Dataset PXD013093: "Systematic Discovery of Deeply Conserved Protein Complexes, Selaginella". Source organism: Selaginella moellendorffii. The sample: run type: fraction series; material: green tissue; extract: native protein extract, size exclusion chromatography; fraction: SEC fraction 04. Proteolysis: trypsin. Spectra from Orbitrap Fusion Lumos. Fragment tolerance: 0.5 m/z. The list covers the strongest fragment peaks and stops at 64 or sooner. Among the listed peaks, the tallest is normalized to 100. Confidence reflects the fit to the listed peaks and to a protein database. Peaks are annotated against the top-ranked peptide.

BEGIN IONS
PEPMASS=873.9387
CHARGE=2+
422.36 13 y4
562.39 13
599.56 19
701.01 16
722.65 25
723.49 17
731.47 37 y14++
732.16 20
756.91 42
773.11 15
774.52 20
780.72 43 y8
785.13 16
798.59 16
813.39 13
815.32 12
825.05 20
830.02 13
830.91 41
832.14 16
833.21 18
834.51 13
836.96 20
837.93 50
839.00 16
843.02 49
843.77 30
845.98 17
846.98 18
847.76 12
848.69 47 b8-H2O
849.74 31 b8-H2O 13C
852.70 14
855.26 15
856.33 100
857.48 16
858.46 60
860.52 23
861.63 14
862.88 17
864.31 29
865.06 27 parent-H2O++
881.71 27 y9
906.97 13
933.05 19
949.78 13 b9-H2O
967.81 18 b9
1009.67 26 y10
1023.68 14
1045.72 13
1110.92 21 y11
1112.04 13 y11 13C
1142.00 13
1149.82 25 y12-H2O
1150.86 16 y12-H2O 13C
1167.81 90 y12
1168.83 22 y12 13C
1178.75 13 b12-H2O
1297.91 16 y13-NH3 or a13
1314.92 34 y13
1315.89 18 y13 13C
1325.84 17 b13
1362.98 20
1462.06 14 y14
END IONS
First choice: VSVFFGTQTGTAEGFAK 99%
Modified residues: none | Share of listed intensity explained: 38% | Neutral mass: 1745.863 Da | Residues whose order the peaks leave open: V1-V3, G10-E13, G14-K17